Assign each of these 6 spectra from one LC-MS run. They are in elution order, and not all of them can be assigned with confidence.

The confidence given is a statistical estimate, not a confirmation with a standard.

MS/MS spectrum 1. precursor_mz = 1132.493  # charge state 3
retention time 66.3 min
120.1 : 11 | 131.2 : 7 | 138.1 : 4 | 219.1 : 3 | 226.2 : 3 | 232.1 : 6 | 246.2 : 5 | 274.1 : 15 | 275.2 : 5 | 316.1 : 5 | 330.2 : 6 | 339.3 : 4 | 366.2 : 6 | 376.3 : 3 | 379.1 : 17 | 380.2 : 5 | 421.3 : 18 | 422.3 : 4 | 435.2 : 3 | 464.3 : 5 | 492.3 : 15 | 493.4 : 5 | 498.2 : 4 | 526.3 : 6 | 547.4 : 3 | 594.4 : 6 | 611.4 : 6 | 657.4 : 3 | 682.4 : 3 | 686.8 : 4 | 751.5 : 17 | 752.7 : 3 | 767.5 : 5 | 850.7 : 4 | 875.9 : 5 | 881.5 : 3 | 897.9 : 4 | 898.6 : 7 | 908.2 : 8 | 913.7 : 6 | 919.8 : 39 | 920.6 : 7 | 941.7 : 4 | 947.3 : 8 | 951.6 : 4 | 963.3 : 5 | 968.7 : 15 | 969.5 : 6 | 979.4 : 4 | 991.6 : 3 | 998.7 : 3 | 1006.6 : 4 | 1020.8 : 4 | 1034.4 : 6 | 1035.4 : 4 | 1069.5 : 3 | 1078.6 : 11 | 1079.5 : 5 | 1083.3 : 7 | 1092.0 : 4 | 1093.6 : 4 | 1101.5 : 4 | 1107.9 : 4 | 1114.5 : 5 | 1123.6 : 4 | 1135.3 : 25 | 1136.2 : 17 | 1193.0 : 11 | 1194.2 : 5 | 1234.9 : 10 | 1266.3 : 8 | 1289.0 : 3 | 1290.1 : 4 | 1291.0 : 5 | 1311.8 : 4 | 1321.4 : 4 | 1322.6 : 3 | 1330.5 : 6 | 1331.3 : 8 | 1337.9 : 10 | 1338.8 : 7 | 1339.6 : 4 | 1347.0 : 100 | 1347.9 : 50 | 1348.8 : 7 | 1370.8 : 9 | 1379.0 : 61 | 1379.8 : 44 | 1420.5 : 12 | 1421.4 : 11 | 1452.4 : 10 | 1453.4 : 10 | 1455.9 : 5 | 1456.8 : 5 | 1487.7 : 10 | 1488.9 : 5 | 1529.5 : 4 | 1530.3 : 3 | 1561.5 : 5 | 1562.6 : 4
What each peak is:
mz,ion
232.1,y2
547.4,y5
767.5,y7
951.6,y9
875.9,y15++
1135.3,y20++
1266.3,y22++
1379.0,y24++
919.8,y24+++
1452.4,y25++
968.7,y25+++
1487.7,y26++
274.1,b2
421.3,b3
492.3,b4
246.2,a2
120.1,F immonium
422.3,b3 iso1
493.4,b4 iso1
Sequence: LC(cam)FAFPQM(ox)DNSSTEEEEQRQPSGYVSEGR with an M+1 precursor (85%); or LC(cam)FAFPQM(ox)DN(deam)SSTEEEEQRQPSGYVSEGR (10%)
Modifications: carbamidomethylation on C2 and oxidation on M8
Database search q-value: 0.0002
Protein: CLU central domain-containing protein (TGME49_298010, S8FEI7)

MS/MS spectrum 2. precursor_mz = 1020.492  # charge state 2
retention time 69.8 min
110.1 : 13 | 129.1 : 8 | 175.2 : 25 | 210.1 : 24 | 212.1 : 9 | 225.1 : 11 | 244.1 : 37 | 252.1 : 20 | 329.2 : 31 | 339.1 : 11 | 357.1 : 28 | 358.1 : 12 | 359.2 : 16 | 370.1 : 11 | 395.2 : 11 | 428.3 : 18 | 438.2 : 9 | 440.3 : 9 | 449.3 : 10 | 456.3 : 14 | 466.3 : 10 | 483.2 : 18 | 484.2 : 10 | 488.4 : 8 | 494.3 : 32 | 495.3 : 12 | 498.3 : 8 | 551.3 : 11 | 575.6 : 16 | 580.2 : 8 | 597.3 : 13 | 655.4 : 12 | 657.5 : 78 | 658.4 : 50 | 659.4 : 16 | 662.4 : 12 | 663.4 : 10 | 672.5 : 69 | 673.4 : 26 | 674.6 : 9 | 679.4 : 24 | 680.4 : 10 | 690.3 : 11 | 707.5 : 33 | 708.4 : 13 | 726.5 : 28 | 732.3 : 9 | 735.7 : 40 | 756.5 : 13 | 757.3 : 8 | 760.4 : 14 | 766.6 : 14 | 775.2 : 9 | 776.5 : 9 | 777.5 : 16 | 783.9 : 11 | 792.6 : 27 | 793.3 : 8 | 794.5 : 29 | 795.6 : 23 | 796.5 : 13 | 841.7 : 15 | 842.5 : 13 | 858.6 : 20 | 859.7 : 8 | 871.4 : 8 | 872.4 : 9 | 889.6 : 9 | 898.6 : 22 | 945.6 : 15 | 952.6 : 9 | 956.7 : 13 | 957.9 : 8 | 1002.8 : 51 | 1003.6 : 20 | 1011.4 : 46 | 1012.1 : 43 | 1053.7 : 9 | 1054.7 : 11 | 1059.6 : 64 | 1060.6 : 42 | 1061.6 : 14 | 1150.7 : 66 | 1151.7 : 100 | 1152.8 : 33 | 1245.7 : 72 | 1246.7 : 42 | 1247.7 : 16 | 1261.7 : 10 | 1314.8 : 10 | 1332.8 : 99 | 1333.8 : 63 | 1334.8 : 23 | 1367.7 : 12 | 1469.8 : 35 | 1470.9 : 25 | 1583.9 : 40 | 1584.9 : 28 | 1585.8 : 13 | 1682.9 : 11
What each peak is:
mz,ion
175.2,y1
359.2,y3
488.4,y4
672.5,y6
858.6,y7
945.6,y8
1002.8,y9
1059.6,y10
1245.7,y11
1332.8,y12
1469.8,y13
735.7,y13++
1583.9,y14
792.6,y14++
1682.9,y15
898.6,y16++
129.1,b2
244.1,b3
357.1,b4
456.3,b5
707.5,b7
794.5,b8
1367.7,b13
655.4,y6-NH3
1314.8,y12-H2O
690.3,b7-NH3
776.5,b8-H2O
777.5,b8-NH3
428.3,a5
679.4,a7
952.6,a9
1011.4,p-H2O++
110.1,H immonium
673.4,y6 iso1
708.4,b7 iso1
859.7,y7 iso1
1003.6,y9 iso1
1060.6,y10 iso1
1246.7,y11 iso1
1333.8,y12 iso1
1470.9,y13 iso1
1584.9,y14 iso1
Sequence: GADIVNHSWGGSWPSEALR with an M+1 precursor (99%)
Modifications: none
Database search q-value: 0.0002
Protein: subtilisin (SUB1, S8F5S3)

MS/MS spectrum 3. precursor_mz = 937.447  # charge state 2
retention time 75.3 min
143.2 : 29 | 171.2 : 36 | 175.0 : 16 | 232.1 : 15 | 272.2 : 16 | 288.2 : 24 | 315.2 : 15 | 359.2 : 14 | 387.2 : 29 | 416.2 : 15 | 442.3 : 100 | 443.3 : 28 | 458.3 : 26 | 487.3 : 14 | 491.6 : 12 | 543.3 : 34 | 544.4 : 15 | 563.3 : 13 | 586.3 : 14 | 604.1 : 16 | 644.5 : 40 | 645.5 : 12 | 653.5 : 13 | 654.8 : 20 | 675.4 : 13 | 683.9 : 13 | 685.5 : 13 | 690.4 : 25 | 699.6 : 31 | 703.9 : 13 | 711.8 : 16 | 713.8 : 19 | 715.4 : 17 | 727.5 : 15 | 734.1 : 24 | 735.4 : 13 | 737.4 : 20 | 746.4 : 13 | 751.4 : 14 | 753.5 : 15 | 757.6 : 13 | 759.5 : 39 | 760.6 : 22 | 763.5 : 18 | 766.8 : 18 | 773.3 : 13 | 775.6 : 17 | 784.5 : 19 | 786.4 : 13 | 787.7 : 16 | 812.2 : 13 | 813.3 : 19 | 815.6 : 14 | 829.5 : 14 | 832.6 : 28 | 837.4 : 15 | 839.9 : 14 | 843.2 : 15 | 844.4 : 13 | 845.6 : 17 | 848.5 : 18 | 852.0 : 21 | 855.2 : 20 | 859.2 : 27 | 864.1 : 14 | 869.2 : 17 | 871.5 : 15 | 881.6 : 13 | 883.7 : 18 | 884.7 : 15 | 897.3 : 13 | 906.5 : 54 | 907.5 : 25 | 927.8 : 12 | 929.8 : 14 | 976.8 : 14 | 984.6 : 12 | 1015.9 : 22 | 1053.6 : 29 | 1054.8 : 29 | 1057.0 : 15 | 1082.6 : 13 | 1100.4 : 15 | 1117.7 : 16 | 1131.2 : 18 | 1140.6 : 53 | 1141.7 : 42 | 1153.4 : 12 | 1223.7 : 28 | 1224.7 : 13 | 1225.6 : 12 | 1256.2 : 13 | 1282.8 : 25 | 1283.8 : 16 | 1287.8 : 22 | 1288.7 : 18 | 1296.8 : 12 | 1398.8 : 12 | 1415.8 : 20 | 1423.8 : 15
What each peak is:
mz,ion
232.1,y2
442.3,y4
543.3,y5
759.5,y7
906.5,y8
1053.6,y9
1140.6,y10
1287.8,y11
1415.8,y12
852.0,y15++
171.2,b2
272.2,b3
387.2,b4
458.3,b5
586.3,b6
699.6,y12-H2O++
715.4,b7-H2O
143.2,a2
359.2,a4
644.5,y6 or y11++
443.3,y4 iso1
544.4,y5 iso1
760.6,y7 iso1
907.5,y8 iso1
1141.7,y10 iso1
1288.7,y11 iso1
Sequence: AVTDAQM(ox)SFFDTTPLGR with an M+1 precursor (99%)
Modifications: oxidation on M7
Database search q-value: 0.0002
Protein: ABC transporter transmembrane region domain-containing protein (TGME49_320460, S8FD11)

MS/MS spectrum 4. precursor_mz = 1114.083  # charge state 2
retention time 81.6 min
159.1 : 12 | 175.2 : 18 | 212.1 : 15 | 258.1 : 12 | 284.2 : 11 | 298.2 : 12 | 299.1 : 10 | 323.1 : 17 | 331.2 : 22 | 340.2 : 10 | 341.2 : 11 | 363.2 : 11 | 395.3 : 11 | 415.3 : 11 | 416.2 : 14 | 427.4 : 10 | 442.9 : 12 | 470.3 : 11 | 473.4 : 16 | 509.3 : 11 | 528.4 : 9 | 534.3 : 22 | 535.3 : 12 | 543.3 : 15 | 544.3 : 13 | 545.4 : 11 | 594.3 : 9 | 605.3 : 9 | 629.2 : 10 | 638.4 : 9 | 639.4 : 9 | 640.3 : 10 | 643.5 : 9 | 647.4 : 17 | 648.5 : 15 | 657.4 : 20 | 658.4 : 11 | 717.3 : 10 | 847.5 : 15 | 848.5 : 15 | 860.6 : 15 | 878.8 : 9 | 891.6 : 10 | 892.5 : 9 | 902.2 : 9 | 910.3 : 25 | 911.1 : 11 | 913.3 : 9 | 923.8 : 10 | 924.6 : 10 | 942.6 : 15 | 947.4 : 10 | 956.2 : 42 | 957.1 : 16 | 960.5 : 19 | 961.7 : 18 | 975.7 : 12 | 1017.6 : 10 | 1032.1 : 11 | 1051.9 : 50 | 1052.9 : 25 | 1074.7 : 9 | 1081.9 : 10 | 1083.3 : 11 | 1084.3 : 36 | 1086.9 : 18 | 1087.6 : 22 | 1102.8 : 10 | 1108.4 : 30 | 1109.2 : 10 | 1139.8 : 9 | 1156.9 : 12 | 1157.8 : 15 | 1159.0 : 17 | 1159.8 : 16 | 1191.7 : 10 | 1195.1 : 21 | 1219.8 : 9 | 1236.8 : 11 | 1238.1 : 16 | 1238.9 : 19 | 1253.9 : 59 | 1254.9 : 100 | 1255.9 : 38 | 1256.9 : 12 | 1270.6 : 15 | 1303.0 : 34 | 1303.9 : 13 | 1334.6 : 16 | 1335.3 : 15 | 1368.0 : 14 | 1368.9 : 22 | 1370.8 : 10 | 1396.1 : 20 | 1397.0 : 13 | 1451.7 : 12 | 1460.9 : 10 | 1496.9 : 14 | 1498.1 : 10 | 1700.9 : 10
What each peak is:
mz,ion
175.2,y1
363.2,y3
534.3,y5
647.4,y6
847.5,y8
960.5,y9
1253.9,y12
159.1,b2
942.6,y9-H2O
509.3,b6-H2O
Sequence: SASAPLGM(ox)QNPPVLSILGNSTR with an M+1 precursor (60%); or SASAPLGM(ox)QN(deam)PPVLSILGNSTR (15%); or SASAPLGM(ox)Q(deam)NPPVLSILGNSTR (15%)
Protein: Glycerol-3-phosphate-acyltransferase (TGRH88_072770, A0A7J6K375)

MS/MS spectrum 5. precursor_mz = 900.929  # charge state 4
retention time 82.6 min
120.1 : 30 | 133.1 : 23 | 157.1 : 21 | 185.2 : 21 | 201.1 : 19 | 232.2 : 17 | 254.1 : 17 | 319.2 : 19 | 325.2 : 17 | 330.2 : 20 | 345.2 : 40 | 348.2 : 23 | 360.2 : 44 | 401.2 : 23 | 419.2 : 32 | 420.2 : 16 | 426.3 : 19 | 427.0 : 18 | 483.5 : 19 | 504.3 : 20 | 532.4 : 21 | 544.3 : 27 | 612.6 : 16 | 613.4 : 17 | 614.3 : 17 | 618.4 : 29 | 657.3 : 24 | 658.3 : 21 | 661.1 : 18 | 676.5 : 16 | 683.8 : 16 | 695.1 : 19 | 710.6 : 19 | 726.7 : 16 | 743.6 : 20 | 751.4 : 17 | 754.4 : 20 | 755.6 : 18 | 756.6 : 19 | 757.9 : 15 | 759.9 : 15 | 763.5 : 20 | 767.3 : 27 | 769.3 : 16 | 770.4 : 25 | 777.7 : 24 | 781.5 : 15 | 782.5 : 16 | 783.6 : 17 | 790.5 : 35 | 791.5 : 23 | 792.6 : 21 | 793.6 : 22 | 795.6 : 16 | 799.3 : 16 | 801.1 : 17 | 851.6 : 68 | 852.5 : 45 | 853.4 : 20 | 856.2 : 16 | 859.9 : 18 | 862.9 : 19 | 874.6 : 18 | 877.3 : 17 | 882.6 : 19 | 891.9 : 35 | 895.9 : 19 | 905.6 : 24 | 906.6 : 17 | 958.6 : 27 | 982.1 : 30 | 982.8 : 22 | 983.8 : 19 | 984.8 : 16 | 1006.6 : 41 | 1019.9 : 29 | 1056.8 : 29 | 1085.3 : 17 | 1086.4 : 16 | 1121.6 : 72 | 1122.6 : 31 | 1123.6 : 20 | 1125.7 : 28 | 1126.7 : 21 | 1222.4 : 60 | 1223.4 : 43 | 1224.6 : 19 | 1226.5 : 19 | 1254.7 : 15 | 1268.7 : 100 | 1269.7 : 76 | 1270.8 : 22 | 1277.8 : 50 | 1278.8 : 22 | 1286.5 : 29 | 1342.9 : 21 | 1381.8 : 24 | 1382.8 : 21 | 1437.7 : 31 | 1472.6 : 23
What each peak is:
mz,ion
360.2,y4
754.4,y7
851.6,y8
483.5,y9++
1125.7,y10
1222.4,y22++
1286.5,y23++
1342.9,y24++
185.2,b2
345.2,b3
544.3,b5
657.3,y6 or b6
1472.6,y27++ or b27++
120.1,F immonium
852.5,y8 iso1
1126.7,y10 iso1
Sequence: ALC(cam)AQLASTIQGFASDHQEIAYVC(cam)NPPHC(cam)VGGK with an M+1 precursor (85%); or ALC(cam)AQLASTIQGFASDHQEIAYVC(cam)N(deam)PPHC(cam)VGGK (10%)
Modifications: carbamidomethylation on C3, carbamidomethylation on C24 and carbamidomethylation on C29
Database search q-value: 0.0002
Protein: Uncharacterized protein (TGME49_246950, A0A125YMK0)

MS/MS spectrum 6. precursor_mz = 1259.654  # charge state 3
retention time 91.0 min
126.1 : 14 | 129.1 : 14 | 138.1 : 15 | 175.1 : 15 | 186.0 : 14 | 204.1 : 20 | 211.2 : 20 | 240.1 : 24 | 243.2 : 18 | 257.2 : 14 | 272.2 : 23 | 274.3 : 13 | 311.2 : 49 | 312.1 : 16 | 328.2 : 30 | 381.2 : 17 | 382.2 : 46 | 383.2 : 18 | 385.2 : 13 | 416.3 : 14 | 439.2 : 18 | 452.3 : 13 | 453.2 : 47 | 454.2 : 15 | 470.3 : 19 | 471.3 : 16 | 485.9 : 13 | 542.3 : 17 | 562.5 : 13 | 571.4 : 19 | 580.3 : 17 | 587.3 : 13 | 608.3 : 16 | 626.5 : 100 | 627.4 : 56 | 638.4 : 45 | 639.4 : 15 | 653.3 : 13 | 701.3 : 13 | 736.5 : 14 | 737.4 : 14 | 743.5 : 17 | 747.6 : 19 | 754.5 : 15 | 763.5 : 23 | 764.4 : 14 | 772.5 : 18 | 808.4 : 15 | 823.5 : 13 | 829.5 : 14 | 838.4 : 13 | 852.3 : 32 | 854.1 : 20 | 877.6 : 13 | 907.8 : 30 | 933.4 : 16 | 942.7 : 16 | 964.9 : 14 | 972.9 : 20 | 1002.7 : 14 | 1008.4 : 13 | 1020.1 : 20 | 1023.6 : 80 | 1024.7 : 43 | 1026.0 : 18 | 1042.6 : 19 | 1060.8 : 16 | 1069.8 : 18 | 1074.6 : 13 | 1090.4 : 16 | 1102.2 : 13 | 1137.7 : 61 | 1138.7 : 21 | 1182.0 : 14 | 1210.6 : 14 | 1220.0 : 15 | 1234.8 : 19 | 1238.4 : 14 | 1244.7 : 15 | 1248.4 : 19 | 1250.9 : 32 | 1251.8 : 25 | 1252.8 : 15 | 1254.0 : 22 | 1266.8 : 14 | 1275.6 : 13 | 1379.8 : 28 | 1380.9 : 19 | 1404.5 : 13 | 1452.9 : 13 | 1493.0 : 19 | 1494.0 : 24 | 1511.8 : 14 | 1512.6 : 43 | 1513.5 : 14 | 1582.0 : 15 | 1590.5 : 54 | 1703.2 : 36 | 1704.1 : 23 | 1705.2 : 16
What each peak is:
mz,ion
175.1,y1
416.3,y3
626.5,y5
763.5,y6
1023.6,y8
1137.7,y9
1250.9,y10
1379.8,y11
1493.0,y12
1703.2,y14
852.3,y14++
1275.6,y22++
1511.8,y26++
257.2,b2
328.2,b3
470.3,b5
754.5,b8
311.2,b3-NH3
381.2,b4-H2O
452.3,b5-H2O
453.2,b5-NH3
580.3,b6-H2O
638.4,b7-NH3
736.5,b8-H2O
1210.6,b12-NH3
907.8,b18-H2O++
382.2,y6++ or b4-NH3
454.2,b5-NH3 iso1
639.4,b7-NH3 iso1
764.4,y6 iso1
1024.7,y8 iso1
1138.7,y9 iso1
1251.8,y10 iso1
1380.9,y11 iso1
1704.1,y14 iso1
Sequence: QQAAAQGVSEQELYGASLNQPILELNPYHPIIQR with an M+1 precursor (75%); or QQAAAQGVSEQELYGASLNQPILELN(deam)PYHPIIQR (5%); or QQAAAQGVSEQELYGASLNQPILELNPYHPIIQ(deam)R (5%)
Protein: Hsp90 domain-containing protein (TGME49_310430, S8EUY3)

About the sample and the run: Material from Toxoplasma gondii was analysed. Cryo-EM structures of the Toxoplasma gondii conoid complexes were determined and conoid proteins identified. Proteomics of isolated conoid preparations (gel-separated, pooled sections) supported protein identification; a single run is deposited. The protein sample was treated with trypsin for digestion. Source instrument: Orbitrap Eclipse. Fragment m/z values are accurate only to about 0.5.